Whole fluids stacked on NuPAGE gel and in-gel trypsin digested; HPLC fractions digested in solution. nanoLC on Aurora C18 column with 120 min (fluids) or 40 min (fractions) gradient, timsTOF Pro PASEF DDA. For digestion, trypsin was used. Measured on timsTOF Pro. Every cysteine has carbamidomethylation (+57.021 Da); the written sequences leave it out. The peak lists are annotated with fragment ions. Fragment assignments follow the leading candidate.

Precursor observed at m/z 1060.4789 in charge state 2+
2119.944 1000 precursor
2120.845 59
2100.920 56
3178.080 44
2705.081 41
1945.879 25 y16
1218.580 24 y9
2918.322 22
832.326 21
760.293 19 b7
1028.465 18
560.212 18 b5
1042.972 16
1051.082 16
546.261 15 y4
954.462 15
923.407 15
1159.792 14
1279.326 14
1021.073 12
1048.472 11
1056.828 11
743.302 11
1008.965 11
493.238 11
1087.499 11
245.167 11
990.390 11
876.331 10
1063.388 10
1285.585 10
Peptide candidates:
* SSHM(ox)TEAAAPFEWLNEQR	fairly high, 90%
Mods: oxidation on M4; Elemental formula: C91H134N26O31S; Precursor mass error: +0.2 ppm; Intensity explained: 70%; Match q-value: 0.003; Protein match: Venom factor isoform X1 (LOC106592053, A0ABM3DZ83); Location: 1350-1367; Stretches of unproven order: H3-T5, E6-A7, P10-L14, N15-R18